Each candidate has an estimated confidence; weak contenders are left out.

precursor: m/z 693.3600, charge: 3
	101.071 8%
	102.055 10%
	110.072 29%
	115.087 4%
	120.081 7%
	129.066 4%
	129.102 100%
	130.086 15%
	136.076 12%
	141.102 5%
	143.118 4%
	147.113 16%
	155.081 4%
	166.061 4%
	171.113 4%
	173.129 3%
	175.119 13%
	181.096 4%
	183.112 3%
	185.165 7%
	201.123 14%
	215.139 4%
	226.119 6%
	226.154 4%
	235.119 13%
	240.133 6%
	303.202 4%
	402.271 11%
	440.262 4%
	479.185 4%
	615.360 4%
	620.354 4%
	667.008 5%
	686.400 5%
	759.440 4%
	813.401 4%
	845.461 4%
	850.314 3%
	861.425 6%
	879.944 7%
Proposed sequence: DLKPHEDQQDINKDVGVK [highly likely, 90%]
Share of listed intensity explained: 60% | Bond coverage: 5 of 17 | Stretches of unproven order: D1-K3, P4-I11, N12-D14, G16-V17
Assignments: 129.102: y(1)-H2O; 110.072: H immonium; 147.113: y(1); 130.086: y(1)-NH3; 201.123: a(2); 402.271: y(4); 102.055: E immonium; 101.071: Q immonium; 861.425: y(15)^2+; 303.202: y(3); 759.440: y(7); 479.185: int. PHED

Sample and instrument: The analysed material came from Homo sapiens. Experimental condition: strain: ZR-75-1; material: cultured breast cancer cells; health: breast carcinoma cell line; method: label-free LC-MS/MS, Q Exactive. Protease: trypsin. MS2 fragmentation method: HCD.